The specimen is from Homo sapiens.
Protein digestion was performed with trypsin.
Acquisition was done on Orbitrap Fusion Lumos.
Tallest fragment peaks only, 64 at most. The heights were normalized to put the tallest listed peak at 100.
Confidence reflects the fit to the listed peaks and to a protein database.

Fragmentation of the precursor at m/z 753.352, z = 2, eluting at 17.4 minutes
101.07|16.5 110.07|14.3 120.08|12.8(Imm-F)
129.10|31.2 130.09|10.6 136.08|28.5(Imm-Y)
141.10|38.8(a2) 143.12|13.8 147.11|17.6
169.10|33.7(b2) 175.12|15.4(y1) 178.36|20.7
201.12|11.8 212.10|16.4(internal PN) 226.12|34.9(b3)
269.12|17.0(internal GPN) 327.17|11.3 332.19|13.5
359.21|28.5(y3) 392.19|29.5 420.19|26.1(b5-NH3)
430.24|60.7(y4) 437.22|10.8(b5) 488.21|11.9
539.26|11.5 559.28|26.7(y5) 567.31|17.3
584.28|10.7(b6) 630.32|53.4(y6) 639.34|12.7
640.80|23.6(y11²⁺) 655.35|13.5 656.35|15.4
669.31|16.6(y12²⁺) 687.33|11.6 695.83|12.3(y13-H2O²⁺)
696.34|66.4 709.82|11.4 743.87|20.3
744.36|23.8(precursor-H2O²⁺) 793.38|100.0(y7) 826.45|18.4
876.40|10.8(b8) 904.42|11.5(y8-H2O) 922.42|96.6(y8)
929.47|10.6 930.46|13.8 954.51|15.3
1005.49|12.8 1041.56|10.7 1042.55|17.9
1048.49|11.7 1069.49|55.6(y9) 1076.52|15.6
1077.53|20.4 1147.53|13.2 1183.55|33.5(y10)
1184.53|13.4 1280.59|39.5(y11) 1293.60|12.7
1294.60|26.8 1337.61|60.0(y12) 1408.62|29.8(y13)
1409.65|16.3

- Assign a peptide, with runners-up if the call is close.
  PAGPNFEYAEAPSR
Probability: 99%